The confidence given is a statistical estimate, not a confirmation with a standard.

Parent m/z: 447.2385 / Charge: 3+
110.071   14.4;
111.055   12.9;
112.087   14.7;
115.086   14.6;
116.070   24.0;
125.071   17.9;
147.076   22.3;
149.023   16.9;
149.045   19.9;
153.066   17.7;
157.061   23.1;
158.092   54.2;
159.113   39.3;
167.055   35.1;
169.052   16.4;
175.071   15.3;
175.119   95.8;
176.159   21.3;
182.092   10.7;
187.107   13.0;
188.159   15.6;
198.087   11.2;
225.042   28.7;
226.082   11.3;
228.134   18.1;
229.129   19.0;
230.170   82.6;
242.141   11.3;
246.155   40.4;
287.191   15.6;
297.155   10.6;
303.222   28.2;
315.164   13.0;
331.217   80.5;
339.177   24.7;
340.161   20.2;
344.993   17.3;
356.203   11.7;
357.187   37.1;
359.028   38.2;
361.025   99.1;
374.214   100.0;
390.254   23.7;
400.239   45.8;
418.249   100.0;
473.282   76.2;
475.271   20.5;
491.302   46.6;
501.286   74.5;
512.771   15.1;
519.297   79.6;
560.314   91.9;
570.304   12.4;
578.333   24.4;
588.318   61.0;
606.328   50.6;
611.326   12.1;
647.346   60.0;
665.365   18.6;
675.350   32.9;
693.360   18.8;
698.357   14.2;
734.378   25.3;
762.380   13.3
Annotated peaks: y1 +R = 175.119, y2 +A = 246.155, y3 +Q = 374.214, y4 +V = 473.282, y5 +S = 560.314, y6 +S = 647.346, y7 +S = 734.378, b1 +[TMT6plex]-T = 331.217, b2 +S = 418.249, b3 +T = 519.297, b4 +S = 606.328, b5 +S = 693.360, y1-NH3 = 158.092, y2-NH3 = 229.129, y3-H2O = 356.203, y3-NH3 = 357.187, b2-H2O = 400.239, b3-H2O = 501.286, b4-H2O = 588.318, b5-H2O = 675.350, b6-H2O = 762.380, a1 = 303.222, a2 = 390.254, a3 = 491.302, a4 = 578.333, a5 = 665.365, int(SS-CO) = 147.076, int(SS-H2O) = 157.061, int(SV-CO) = 159.113, int(SS) = 175.071, int(SV) = 187.107, int(VQ) = 228.134, int(SVQ-H2O) = 297.155, int(SVQ) = 315.164, imm(R-NH3) = 112.087, tag ion = 230.170
Best hit: [TMT6plex]-TSTSSSSVQAR
Confidence in the match: secure
Mods: a TMT 6/10/11-plex tag on the N-terminus; Chemical formula: C50[13C]4H95N16[15N]O22; Calculated monoisotopic mass: 1338.6942 Da; Precursor mass error: -0.4 ppm; Explained intensity: 73%; Backbone bonds with an ion: 10 of 10; Protein match: Apoptotic chromatin condensation inducer in the nucleus (ACIN1, Q9UKV3); Organism: Homo sapiens; Precursor neutral mass: 1338.694 Da; Residues the ladder does not order: none

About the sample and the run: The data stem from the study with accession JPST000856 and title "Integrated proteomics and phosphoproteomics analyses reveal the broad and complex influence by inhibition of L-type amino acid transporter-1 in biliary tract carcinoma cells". Derived from Homo sapiens. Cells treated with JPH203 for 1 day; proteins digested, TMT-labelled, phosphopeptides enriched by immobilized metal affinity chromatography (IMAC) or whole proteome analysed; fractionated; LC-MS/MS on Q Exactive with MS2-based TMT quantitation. Sample conditions: strain: KKU-100; material: biliary tract cancer cells; extract: whole proteome. Protease for the digest: trypsin. The peptides were measured on Q Exactive.